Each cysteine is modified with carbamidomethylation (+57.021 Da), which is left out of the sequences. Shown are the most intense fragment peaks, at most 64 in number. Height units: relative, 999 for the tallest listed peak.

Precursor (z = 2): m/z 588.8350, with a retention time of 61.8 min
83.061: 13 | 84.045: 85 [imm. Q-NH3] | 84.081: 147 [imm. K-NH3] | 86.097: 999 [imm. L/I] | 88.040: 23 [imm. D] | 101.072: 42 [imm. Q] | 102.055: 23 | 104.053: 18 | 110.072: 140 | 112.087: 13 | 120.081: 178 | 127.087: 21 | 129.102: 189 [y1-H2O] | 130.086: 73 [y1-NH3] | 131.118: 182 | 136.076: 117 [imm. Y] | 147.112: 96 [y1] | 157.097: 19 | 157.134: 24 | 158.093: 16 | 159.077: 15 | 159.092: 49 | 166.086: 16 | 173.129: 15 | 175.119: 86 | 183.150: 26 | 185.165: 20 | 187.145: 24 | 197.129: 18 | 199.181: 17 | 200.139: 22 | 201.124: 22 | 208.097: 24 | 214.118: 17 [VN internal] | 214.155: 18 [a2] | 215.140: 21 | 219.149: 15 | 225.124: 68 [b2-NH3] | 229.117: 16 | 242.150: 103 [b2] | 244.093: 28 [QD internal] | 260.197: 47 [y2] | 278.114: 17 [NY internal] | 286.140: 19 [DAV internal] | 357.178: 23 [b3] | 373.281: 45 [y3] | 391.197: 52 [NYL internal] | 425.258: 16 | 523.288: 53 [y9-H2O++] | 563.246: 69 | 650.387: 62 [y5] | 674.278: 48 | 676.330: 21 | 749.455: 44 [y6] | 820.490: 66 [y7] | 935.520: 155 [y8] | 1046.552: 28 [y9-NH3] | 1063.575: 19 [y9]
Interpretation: IQDAVNYLIK
Match probability: 99%
Calculated monoisotopic mass: 1175.6550 Da
Matched intensity: 69%
Bond coverage: 8 of 9
Order not fixed by the main ion series: N6-Y7

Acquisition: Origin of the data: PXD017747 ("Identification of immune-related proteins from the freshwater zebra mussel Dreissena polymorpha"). The sample analysed here came from Dreissena polymorpha. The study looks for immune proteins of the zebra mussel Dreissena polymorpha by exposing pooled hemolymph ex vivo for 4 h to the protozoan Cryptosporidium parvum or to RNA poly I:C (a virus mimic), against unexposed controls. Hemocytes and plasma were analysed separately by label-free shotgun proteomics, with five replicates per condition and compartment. The sample was digested using trypsin. Recorded on Q Exactive HF.